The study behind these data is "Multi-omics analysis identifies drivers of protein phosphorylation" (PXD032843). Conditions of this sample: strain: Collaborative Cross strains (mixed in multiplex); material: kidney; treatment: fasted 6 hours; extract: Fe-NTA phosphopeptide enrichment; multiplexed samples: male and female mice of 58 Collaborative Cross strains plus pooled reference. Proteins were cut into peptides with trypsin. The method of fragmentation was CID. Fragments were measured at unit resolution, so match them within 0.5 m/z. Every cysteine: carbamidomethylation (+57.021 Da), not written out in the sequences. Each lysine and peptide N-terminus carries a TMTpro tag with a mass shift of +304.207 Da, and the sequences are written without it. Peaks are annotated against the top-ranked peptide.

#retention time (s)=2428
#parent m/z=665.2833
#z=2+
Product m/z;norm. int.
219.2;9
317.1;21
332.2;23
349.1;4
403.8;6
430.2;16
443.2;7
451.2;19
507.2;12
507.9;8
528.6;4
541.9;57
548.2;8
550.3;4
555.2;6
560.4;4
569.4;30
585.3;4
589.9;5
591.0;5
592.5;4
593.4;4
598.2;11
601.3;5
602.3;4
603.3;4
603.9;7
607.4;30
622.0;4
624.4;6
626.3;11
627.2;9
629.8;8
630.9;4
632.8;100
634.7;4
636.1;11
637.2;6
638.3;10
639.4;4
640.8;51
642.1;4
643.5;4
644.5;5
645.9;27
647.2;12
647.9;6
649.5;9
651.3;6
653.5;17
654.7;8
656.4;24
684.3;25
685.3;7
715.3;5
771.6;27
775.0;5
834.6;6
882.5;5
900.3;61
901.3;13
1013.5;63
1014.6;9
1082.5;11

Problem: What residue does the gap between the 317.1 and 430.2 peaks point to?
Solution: Measured gap 113.1 versus residue mass 113.1: a match to leucine or isoleucine (L/I).

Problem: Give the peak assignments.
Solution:
y2 +S[+79.9663]M: 317.1
y3 +I: 430.2
b2 +SY: 555.2
b3 +E: 684.3
b4 +S: 771.6
b5 +E: 900.3
b6 +I: 1013.5
y2-98: 219.2
y3-98: 332.2
y5-98: 548.2
b5-18: 882.5
b7-98: 1082.5
b3 13C: 685.3
b5 13C: 901.3
b6 13C: 1014.6

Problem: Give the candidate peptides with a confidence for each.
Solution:
* SYESEIS[+79.9663]M - 99%

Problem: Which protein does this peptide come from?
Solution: Hydroxylysine kinase (Hykk, Q5U5V2), residues 369 to 376.

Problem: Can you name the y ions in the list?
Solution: y2 and y3.

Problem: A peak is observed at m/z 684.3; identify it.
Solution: That's b3 at m/z 684.3, in other words the first 3 residues (SYE), charge 1+.